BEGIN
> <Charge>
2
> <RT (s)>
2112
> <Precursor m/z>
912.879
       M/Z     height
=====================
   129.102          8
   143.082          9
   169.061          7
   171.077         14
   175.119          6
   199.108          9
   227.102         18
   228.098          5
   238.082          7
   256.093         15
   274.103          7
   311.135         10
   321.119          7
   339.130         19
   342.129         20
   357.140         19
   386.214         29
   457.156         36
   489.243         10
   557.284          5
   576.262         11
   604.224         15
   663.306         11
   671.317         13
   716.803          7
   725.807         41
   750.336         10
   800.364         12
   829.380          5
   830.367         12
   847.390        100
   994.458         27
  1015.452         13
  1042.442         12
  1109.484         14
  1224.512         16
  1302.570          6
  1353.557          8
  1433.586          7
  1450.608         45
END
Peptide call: EGSTPEDDFPSSSGNGNK (confidence 0.99)
Modified residues: none
Elemental formula: C73H109N21O34
Protein match: Pre-mRNA-splicing regulator WTAP (Wtap, Q9ER69)
Species: Mus musculus
Observed mass: 1823.743 Da
Fragment ions: y9 at 847.390 | y14 at 1450.608 | y14 2+ at 725.807 | internal PEDD at 457.156 | y10 at 994.458 | internal PED at 342.129 | b4-H2O at 357.140 | internal PE at 227.102 | y12 at 1224.512 | internal PEDDF at 604.224 | b3-H2O at 256.093 | y11 at 1109.484 | y9-NH3 at 830.367 | y7 at 663.306 | y8 at 750.336 | y5 at 489.243 | internal TP at 199.108 | y13 at 1353.557 | y1-H2O at 129.102 | b3 at 274.103 | y14-NH3 at 1433.586 | b2-H2O at 169.061 | y14-H2O 2+ at 716.803 | y9-H2O at 829.380

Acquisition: In terms of species, the sample is from Mus musculus. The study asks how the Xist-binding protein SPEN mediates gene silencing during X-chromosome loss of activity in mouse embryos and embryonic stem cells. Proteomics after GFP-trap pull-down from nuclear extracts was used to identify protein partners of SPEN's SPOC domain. Recorded for this sample: material: nuclear extract; extract: GFP-trap immunoprecipitate. Enzymatic digestion was performed using trypsin. Acquisition: HCD on Q Exactive HF-X.